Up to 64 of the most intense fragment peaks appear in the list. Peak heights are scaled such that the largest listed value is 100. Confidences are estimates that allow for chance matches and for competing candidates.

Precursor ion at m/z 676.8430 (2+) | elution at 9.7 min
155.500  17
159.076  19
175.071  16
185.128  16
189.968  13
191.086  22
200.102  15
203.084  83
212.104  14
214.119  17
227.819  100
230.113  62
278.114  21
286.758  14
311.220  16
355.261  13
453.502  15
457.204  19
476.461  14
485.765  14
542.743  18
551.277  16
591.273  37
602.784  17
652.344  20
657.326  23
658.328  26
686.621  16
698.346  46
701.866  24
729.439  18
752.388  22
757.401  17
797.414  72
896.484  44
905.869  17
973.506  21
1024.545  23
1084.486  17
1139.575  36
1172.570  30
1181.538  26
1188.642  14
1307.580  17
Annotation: 214.12 b2, 457.20 b5, 551.28 y5, 698.35 y6, 797.41 y7, 896.48 y8, 1024.55 y10, 1139.58 y11
Putative IDs:
#1 VNDGAVVFSTSTR | 0.99
Formula: C57H93N17O21
Mass error: -1.3 ppm
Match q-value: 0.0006
Observed mass: 1351.671 Da
Order taken from the database: V1-N2, G4-A5, S9-R13

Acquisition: enzyme=trypsin. Mass spectrometer used: Orbitrap Exploris 240.